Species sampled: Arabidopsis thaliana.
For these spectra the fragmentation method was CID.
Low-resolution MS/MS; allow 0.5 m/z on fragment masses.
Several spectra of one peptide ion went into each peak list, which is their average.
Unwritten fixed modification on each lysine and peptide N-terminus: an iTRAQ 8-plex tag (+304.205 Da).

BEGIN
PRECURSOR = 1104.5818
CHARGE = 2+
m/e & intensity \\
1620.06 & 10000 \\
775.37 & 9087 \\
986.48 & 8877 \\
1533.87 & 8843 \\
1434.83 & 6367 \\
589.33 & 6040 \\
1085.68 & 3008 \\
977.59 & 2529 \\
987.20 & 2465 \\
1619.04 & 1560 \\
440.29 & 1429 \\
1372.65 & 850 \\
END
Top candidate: SFFSGLVDYIVSGPVVAM(+15.99) (60%)
Fragment annotation:
589.33	y_6+
775.37	y_8+
1620.06	b_12+